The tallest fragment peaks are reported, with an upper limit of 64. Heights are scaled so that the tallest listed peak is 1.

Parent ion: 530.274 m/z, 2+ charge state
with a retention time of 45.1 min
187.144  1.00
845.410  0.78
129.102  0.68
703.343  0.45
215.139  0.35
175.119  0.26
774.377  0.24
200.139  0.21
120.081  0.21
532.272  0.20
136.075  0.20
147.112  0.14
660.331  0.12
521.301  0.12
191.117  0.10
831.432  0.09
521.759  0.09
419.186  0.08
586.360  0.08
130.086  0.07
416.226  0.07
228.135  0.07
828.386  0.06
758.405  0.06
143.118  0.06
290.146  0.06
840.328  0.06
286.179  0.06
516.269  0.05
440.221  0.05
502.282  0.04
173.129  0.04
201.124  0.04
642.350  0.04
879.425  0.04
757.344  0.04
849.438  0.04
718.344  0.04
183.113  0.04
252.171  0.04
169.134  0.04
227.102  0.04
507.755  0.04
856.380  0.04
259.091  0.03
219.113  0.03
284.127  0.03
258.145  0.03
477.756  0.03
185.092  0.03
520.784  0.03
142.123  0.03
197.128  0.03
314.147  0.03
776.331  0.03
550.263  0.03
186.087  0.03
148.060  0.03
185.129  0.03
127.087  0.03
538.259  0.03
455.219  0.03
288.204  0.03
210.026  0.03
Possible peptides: {"TLANQLEDR": "secure"}
Modifications: none; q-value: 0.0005; Measured neutral mass: 1058.533 Da
Peaks accounted for:
187.144  1.00 a2
845.410  0.78 y7
129.102  0.68 none
703.343  0.45 none
215.139  0.35 b2
175.119  0.26 y1
774.377  0.24 y6
200.139  0.21 none
120.081  0.21 none
532.272  0.20 y4
136.075  0.20 none
147.112  0.14 none
660.331  0.12 y5
521.301  0.12 none
191.117  0.10 none
831.432  0.09 none
521.759  0.09 p-NH3²⁺
419.186  0.08 y3
586.360  0.08 none
130.086  0.07 none
416.226  0.07 none
228.135  0.07 none
828.386  0.06 y7-NH3
758.405  0.06 none
143.118  0.06 none
290.146  0.06 y2
840.328  0.06 none
286.179  0.06 b3
516.269  0.05 none
440.221  0.05 none
502.282  0.04 none
173.129  0.04 none
201.124  0.04 none
642.350  0.04 none
879.425  0.04 none
757.344  0.04 y6-NH3
849.438  0.04 none
718.344  0.04 none
183.113  0.04 none
252.171  0.04 none
169.134  0.04 none
227.102  0.04 none
507.755  0.04 none
856.380  0.04 none
259.091  0.03 none
219.113  0.03 none
284.127  0.03 none
258.145  0.03 none
477.756  0.03 none
185.092  0.03 none
520.784  0.03 none
142.123  0.03 none
197.128  0.03 b2-H2O
314.147  0.03 int(ANQ)
776.331  0.03 none
550.263  0.03 none
186.087  0.03 int(AN)
148.060  0.03 none
185.129  0.03 int(LA)
127.087  0.03 none
538.259  0.03 none
455.219  0.03 none
288.204  0.03 none
210.026  0.03 none

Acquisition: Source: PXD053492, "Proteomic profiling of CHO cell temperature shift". The origin of the sample is Cricetulus griseus. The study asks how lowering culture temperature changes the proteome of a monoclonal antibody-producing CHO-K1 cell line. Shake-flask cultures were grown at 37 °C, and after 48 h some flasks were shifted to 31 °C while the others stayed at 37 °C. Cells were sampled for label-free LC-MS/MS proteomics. Conditions of this sample: strain: CHO-K1 (monoclonal antibody producing); material: cells; medium: SFM-II; treatment: 37 °C (no shift). Enzyme used for proteolysis: trypsin. Mass spectrometer: Orbitrap Eclipse. Fragmentation method: HCD.